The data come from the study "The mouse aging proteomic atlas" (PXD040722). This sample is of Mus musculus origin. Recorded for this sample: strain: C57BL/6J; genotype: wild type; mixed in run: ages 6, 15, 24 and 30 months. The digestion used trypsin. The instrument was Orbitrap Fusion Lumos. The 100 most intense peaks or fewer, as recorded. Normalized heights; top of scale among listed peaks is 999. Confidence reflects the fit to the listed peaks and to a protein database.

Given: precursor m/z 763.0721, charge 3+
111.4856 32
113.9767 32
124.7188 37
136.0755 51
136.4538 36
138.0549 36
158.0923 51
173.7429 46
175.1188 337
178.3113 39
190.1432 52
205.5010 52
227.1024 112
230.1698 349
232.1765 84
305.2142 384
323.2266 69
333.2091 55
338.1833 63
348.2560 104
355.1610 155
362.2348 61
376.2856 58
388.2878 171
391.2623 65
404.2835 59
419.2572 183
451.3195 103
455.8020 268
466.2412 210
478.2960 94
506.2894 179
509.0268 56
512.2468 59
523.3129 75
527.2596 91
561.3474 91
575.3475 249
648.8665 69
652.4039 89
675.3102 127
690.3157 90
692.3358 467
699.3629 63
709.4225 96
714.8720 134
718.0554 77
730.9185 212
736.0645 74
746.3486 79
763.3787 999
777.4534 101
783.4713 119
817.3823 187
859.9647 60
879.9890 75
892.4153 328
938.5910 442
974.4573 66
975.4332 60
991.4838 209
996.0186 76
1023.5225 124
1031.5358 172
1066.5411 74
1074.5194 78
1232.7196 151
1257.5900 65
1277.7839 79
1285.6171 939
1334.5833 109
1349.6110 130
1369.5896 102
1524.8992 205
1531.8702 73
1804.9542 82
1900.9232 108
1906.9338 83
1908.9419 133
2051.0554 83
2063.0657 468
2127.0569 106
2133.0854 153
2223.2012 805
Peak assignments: y11-CH4SO at 1285.6171, y5 at 692.3358, b3 at 938.5910, intact tag at 305.2142, y1 at 175.1188, y7 at 892.4153, b5++ at 575.3475, y3 at 466.2412, y8 at 991.4838, b1 at 419.2572, b2 at 506.2894, internal PEQ at 355.1610, b6-CH4SO at 1232.7196, y11 at 1349.6110, y11++ at 675.3102, a2 at 478.2960, b11-NH3 at 1804.9542, y6-NH3 at 746.3486, y9-CH4SO at 1074.5194, b9-CH4SO at 1531.8702, b6++ at 648.8665, y8-NH3 at 974.4573, a1 at 391.2623, y2 at 338.1833, imm(Y) at 136.0755, y1-NH3 at 158.0923
Suggested sequence: [TMTpro]-NSK[TMTpro]PNM[Oxidation]VEAPEQYR 0.99
PTMs: a TMTpro tag on the N-terminus, a TMTpro tag on K3 and oxidation on M6; Formula: C86[13C]14H161N23[15N]4O31S; Calculated mass: 2286.1924 Da; Precursor error: +0.9 ppm; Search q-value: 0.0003; Source protein: Receptor-type tyrosine-protein phosphatase kappa (Ptprk, P35822); Protein positions: 1431-1444; Neutral mass: 2286.194 Da; Stretches of unproven order: P4-N5, E8-A9, P10-E11